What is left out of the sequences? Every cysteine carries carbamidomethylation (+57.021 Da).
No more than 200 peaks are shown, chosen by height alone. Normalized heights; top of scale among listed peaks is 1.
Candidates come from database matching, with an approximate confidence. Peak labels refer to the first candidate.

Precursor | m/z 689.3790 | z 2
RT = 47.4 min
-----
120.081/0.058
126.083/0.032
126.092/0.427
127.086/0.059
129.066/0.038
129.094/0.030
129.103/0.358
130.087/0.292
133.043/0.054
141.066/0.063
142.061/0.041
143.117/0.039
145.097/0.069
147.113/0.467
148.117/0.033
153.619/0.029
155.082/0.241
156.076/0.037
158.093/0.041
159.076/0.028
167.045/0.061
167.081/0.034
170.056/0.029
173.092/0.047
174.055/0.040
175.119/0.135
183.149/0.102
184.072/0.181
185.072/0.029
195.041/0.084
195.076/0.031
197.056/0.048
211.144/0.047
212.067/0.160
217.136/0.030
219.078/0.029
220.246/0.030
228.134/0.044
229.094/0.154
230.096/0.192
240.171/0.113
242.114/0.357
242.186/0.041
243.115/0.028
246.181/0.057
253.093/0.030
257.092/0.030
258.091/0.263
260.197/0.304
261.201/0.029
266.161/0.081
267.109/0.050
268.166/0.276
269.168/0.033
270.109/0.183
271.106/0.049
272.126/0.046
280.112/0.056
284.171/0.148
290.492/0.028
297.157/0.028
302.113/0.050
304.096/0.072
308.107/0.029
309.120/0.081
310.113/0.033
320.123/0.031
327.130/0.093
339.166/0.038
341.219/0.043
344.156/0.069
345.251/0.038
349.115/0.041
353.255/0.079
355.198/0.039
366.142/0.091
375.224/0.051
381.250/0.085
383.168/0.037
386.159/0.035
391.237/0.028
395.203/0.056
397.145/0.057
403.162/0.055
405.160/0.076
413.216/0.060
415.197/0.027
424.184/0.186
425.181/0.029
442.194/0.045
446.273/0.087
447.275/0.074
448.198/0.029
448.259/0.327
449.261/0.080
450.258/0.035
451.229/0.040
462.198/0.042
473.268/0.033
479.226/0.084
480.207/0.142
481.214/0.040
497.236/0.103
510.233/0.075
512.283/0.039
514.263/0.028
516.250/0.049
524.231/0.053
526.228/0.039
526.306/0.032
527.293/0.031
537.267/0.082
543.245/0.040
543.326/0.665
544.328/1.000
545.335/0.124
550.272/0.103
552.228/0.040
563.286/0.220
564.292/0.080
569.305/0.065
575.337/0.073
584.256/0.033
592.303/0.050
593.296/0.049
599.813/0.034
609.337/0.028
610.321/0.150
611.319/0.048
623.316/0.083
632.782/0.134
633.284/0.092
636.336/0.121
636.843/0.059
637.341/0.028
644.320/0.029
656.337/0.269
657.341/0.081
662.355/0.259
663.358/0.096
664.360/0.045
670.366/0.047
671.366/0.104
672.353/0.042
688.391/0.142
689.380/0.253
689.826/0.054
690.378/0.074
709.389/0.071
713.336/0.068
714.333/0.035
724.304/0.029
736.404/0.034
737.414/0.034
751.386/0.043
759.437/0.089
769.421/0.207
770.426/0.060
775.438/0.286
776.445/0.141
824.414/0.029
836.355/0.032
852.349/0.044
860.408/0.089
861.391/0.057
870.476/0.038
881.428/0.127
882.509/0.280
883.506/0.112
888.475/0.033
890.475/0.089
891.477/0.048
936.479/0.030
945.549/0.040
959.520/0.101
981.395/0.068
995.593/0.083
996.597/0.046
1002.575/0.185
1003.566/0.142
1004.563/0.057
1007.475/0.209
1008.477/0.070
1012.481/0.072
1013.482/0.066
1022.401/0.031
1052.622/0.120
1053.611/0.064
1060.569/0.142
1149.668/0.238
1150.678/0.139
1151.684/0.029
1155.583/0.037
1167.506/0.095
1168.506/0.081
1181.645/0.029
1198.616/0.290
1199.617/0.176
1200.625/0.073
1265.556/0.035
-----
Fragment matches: 147.11 y1 +K, 260.20 y2 +L, 375.22 y3 +D, 512.28 y4 +H, 569.31 y5 +G, 656.34 y6 +S, 769.42 y7 +I, 882.51 y8 +L, 995.59 y9 +I, 1052.62 y10 +G, 1149.67 y11 +P, 575.34 y11 2+, 229.09 b2 +NN, 383.17 b4 +PG, 609.34 b6 +IL, 129.10 y1-H2O, 130.09 y1-NH3, 242.19 y2-H2O, 212.07 b2-NH3, 309.12 b3-NH3, 366.14 b4-NH3, 479.23 b5-NH3, 592.30 b6-NH3, 689.38 precursor 2+, 268.17 internal PGI, 310.11 internal GHD, 381.25 internal PGIL, 395.20 internal ISGH, 397.15 internal SGHD, 148.12 y1 iso1, 261.20 y2 iso1, 269.17 internal PGI iso1, 657.34 y6 iso1, 770.43 y7 iso1, 883.51 y8 iso1, 996.60 y9 iso1, 1150.68 y11 iso1, 1151.68 y11 iso2
Top hit: NNPGILISGHDLK
How sure: 0.99
Mods: none
Formula: C60H100N18O19
Theoretical neutral mass: 1376.7412 Da
Explained intensity: 26%
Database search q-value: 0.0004
Measured neutral mass: 1376.743 Da
Order not shown by the fragments: none

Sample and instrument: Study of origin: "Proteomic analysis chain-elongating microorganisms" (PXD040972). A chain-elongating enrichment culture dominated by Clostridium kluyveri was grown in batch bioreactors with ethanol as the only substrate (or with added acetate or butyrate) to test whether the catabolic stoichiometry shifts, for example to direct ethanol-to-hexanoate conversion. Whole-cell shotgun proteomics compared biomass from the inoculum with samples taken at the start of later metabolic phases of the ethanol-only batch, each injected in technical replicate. The sample was digested using trypsin. Instrument: Q Exactive (fragmentation by HCD).